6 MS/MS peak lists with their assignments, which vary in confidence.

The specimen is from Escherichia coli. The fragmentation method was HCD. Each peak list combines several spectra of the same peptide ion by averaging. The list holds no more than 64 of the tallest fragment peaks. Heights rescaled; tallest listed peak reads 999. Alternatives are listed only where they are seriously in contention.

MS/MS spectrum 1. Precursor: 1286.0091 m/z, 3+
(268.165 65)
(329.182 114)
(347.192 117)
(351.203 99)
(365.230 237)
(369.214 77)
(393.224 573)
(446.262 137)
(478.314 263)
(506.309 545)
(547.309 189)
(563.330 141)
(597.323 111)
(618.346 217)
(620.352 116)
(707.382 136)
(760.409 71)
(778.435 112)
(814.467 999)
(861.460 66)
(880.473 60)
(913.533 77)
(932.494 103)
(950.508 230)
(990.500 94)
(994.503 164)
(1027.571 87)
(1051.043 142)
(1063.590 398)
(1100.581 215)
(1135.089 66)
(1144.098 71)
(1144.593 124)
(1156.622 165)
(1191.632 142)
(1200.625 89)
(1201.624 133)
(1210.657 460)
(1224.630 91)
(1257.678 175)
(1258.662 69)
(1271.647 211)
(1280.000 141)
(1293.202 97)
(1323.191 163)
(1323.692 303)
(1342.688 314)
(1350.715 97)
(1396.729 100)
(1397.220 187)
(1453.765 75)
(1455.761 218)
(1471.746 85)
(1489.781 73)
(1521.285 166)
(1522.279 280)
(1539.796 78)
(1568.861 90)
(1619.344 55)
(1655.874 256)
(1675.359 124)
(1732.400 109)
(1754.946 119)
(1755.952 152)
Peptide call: AIAHLGGSATAIFPAGGATGEHLVSLLADEN(+0.98)VPVATVEAK
Estimated confidence: almost certain, 99%
Modifications: deamidation on N31
Matched intensity: 69%
Assigned peaks:
268.165,internal PVA
329.182,y3-18
347.192,y3
365.230,a4
369.214,internal PVAT
393.224,b4
446.262,y4
478.314,a5
506.309,b5
547.309,y5
563.330,b6
597.323,internal PVATVE
618.346,y6
620.352,b7
707.382,b8
760.409,b9-18
814.467,y8
861.460,b20^2+
913.533,y9
932.494,b11-18
950.508,b11
994.503,b22^2+
1051.043,b23^2+
1063.590,b12
1100.581,b24^2+
1135.089,b25-18^2+
1144.098,b25^2+
1144.593,b25^2+ iso1
1191.632,b26-18^2+
1200.625,b26^2+
1210.657,b13
1224.630,y38^3+
1280.000,parent-18^3+
1323.692,y27^2+
1397.220,y28^2+
1453.765,y29^2+
1539.796,y31^2+
1732.400,y36^2+
1755.952,y17

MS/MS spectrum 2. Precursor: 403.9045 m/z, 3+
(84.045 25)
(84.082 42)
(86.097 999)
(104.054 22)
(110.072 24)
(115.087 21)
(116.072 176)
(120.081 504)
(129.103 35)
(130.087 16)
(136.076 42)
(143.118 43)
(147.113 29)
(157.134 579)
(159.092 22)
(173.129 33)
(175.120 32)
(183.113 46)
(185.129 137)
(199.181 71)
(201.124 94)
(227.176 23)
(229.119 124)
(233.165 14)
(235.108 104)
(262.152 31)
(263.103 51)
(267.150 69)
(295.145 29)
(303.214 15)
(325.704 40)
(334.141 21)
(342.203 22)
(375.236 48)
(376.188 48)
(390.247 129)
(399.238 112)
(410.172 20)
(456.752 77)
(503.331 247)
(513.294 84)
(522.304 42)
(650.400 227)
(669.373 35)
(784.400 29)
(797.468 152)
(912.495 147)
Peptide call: ALLDFFLSRK
Estimated confidence: almost certain, 99%
Modifications: none
Matched intensity: 87%
Assigned peaks:
84.082,imm K-17
86.097,imm L/I
120.081,imm F
129.103,y1-18
130.087,y1-17
147.113,y1
157.134,a2
173.129,internal LS-28
183.113,internal LS-18
185.129,b2
199.181,internal LL-28
201.124,internal LS
227.176,internal LL
229.119,internal LD
235.108,internal DF-28
263.103,internal DF
267.150,internal FF-28
295.145,internal FF
303.214,y2
325.704,y5^2+
342.203,internal LLD
376.188,internal LDF
390.247,y3
399.238,y6^2+
410.172,internal DFF
456.752,y7^2+
503.331,y4
513.294,y8^2+
650.400,y5
797.468,y6
912.495,y7

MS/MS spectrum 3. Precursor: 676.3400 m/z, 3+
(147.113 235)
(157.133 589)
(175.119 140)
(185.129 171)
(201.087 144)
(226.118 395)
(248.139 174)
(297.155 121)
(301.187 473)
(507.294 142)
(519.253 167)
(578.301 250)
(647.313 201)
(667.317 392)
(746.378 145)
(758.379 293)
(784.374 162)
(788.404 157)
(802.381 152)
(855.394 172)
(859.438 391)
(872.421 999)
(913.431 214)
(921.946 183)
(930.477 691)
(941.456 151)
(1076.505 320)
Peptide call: ALSTRNDNPQAASRPWDK
Estimated confidence: highly likely, 90%
Modifications: none
Matched intensity: 61%
Assigned peaks:
147.113,y1
157.133,a2
185.129,b2
226.118,internal PQ
297.155,internal PQA
578.301,y10^2+
758.379,b7
788.404,y6
855.394,b8-17
859.438,y7
872.421,b8
921.946,y16^2+
930.477,y8

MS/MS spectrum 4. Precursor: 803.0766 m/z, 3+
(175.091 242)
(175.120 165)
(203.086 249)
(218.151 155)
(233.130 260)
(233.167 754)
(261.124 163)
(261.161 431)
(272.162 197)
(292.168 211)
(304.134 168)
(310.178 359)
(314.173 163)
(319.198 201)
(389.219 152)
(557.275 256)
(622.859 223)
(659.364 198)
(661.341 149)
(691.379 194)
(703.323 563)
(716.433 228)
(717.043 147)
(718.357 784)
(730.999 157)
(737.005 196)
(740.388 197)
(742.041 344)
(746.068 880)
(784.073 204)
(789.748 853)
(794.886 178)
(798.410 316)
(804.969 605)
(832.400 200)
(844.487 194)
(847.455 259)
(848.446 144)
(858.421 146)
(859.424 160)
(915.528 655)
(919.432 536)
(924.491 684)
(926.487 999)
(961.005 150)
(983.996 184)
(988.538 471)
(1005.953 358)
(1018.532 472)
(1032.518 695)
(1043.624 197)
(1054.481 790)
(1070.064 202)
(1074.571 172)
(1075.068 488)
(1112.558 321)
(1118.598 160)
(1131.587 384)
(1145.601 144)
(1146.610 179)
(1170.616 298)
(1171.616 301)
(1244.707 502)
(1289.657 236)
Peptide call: AIWADPKEVHDAGGISVGDRWK
Estimated confidence: about even, 60%
Assigned peaks:
557.275,b5
661.341,y5
740.388,y14-17^2+
847.455,y7
848.446,y7 iso1
1074.571,y10
1145.601,y11
1146.610,y11 iso1

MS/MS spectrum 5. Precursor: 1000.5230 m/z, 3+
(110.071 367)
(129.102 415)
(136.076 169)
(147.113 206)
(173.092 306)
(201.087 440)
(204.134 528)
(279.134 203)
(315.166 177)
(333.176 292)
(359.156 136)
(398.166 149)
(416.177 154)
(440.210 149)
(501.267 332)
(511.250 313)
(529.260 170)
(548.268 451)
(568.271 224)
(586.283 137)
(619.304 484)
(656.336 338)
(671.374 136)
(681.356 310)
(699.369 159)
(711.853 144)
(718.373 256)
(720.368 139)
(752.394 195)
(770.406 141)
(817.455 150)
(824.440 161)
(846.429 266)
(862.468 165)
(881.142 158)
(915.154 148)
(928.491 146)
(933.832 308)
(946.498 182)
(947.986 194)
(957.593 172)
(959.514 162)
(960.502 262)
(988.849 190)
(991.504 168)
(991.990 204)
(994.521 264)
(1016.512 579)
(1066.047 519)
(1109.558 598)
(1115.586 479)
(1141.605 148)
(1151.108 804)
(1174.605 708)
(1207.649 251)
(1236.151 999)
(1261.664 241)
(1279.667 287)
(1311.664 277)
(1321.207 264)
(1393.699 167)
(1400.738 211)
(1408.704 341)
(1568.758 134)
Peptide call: AEGTGLGLAVVHNIVEQHGGTIQVASQEGK
Estimated confidence: almost certain, 99%
Modifications: none
Matched intensity: 75%
Assigned peaks:
110.071,imm H
129.102,y1-18
147.113,y1
173.092,a2
201.087,b2
204.134,y2
315.166,y3-18
333.176,y3
359.156,b4
398.166,b5-18
416.177,b5
501.267,a6
511.250,b6-18
529.260,b6
548.268,y5
568.271,b7-18
586.283,b7
619.304,y6
656.336,y13^2+
671.374,a8
681.356,b8-18
699.369,b8
711.853,y14-17^2+
718.373,y7
720.368,y14^2+
752.394,b9-18
770.406,b9
846.429,y8
933.832,y28^3+
947.986,y18^2+
959.514,y9
994.521,parent-18^3+
1016.512,y19^2+
1066.047,y20^2+
1115.586,y21^2+
1141.605,b23^2+
1151.108,y22^2+
1174.605,y12
1207.649,y23^2+
1236.151,y24^2+
1311.664,y13
1321.207,y26^2+
1568.758,y15

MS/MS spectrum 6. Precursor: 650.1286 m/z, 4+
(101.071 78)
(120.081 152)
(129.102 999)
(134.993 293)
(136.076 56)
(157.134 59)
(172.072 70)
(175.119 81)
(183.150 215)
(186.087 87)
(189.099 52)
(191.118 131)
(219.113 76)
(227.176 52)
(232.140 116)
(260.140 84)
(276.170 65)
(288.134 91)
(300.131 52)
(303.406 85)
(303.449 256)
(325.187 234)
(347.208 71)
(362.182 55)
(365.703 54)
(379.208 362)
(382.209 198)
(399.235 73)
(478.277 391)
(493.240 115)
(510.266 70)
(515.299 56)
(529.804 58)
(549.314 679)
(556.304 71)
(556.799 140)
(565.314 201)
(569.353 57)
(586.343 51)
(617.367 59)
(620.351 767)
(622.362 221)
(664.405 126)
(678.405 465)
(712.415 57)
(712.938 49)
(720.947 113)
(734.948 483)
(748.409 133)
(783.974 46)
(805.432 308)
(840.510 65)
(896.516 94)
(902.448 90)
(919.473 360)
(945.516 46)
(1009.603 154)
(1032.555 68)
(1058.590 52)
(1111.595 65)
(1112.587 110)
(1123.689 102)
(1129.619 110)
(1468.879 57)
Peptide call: AFKPASTNKIALLLPLNGQAAVFGR
Estimated confidence: highly likely, 90%
Next best: AFKPASTNKILALLPLNGQAAVFGR [less likely, 5%]
Modifications: none
Matched intensity: 59%
Assigned peaks (best match):
101.071,imm Q
120.081,imm F
172.072,internal NG
175.119,y1
186.087,internal GQ
191.118,a2
219.113,b2
227.176,internal LL
232.140,y2
276.170,internal FK
300.131,internal NGQ
325.187,internal PLN
347.208,b3
362.182,y3-17
379.208,y3
382.209,internal PLNG
478.277,y4
510.266,internal PLNGQ
515.299,b5
529.804,b10^2+
549.314,y5
617.367,b18^3+
620.351,y6
678.405,b13^2+
734.948,b14^2+
748.409,y7
805.432,y8
902.448,y9-17
919.473,y9
945.516,b9
1032.555,y10
1058.590,b10
1468.879,b14